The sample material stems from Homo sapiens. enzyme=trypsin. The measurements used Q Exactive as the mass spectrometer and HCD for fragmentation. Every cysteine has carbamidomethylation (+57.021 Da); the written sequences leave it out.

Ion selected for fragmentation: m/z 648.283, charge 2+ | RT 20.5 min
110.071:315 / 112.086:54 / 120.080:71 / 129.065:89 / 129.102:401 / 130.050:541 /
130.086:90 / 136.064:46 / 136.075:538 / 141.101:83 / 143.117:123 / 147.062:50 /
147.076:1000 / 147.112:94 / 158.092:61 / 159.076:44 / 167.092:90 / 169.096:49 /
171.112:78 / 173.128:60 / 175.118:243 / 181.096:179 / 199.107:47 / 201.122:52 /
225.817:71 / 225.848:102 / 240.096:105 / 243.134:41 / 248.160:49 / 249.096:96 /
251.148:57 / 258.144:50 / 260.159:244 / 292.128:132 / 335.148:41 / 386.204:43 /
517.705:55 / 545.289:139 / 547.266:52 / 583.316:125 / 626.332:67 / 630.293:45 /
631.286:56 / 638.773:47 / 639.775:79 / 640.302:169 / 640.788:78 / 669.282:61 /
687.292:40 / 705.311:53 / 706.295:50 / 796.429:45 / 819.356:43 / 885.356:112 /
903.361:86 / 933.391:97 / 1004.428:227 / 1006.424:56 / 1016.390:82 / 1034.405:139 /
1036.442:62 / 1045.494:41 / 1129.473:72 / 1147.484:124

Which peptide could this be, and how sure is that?
YQANNCPICR
Conf.: 99%
Competing matches: nothing close

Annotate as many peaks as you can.
immonium Y (136.075), y1+ (175.118), y8+ (1004.428), y4+ (545.289), b2+ (292.128), y7+ (933.391), parent-NH3++ (639.775), y1-NH3+ (158.092), immonium R-NH3 (112.086), y5+ (705.311), y6+ (819.356), y2+ (335.148)